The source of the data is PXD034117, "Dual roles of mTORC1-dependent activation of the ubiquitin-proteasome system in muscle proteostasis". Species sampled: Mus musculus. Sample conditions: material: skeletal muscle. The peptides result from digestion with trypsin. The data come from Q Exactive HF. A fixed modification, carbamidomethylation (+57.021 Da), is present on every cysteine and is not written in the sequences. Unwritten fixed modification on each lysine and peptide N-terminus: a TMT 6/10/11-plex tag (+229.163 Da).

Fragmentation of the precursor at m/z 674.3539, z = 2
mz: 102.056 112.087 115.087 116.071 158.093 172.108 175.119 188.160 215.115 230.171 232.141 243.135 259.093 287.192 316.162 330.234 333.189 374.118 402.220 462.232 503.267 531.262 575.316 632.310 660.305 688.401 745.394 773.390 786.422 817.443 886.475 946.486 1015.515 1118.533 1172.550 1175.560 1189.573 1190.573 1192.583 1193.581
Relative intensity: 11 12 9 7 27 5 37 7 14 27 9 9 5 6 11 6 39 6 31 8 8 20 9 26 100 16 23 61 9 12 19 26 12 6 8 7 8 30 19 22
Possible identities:
1. GDEEIIETGR - 0.99
Elemental formula: C53[13C]4H95N14[15N]O22
Theoretical neutral mass: 1346.6881 Da
Explained intensity: 80%
Protein's organism: Mus musculus
Residues the ladder does not order: none
Peak assignments: [(102.056, "immonium E"), (112.087, "immonium R-NH3"), (158.093, "y1-NH3"), (175.119, "y1"), (215.115, "y2-NH3"), (230.171, "tag ion"), (232.141, "y2"), (243.135, "internal EI"), (259.093, "internal EE"), (287.192, "b1"), (316.162, "y3-NH3"), (333.189, "y3"), (374.118, "internal DEE"), (402.220, "b2"), (462.232, "y4"), (503.267, "a3"), (531.262, "b3"), (575.316, "y5"), (632.310, "a4"), (660.305, "b4"), (688.401, "y6"), (745.394, "a5"), (773.390, "b5"), (817.443, "y7"), (886.475, "b6"), (946.486, "y8"), (1015.515, "b7")]